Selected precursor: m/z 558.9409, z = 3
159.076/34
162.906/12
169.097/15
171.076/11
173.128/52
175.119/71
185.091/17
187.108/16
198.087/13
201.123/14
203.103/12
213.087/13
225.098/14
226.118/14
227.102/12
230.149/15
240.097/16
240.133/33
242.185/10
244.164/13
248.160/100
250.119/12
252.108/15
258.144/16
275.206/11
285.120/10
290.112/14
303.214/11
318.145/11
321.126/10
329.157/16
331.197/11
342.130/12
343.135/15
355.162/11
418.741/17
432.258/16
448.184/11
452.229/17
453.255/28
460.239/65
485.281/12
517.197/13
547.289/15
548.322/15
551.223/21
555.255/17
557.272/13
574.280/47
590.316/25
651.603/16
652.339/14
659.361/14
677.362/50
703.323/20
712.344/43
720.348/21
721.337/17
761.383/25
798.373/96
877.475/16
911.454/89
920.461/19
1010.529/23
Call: ASGNYATVISHNPDTK (confidence 90%)
Elemental formula: C71H111N21O26
Calculated monoisotopic mass: 1673.8009 Da
Matched intensity: 34%
Backbone bonds with an ion: 7 of 15
Stretches of unproven order: A1-S2, G3-T7, S10-H11, P13-D14, T15-K16
Identified fragments:
248.160,y2
460.239,y4
574.280,y5
798.373,y7
911.454,y8
1010.529,y9
159.076,b2
230.149,y2-H2O
547.289,y10-H2O(2+)
198.087,b3-H2O

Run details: The peptides result from digestion with trypsin. Mass spectrometer used: Q Exactive.